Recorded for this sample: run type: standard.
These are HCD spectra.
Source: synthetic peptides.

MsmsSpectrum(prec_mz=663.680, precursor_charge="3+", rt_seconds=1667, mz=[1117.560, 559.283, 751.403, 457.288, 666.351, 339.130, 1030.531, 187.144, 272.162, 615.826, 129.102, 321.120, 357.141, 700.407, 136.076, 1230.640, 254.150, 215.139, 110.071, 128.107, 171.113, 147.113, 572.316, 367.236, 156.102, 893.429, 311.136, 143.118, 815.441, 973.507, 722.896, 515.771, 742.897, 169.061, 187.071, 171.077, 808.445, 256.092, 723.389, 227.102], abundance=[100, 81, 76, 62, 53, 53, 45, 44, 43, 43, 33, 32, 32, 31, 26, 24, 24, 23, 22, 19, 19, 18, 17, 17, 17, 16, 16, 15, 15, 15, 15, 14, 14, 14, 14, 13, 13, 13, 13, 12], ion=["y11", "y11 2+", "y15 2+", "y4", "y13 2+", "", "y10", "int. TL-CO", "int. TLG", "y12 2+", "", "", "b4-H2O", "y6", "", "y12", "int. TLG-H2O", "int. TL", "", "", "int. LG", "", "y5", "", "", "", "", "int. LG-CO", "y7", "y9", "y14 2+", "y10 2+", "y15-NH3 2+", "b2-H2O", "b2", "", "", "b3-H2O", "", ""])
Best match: EGSTLGLTISGGTDKDGKPR - 99%
Modified residues: none | Elemental formula: C82H141N25O32 | Theoretical neutral mass: 1988.0174 Da | Matched intensity: 73% | Residues whose order the peaks leave open: E1-G2, S3-L5, G12-T13, G17-R20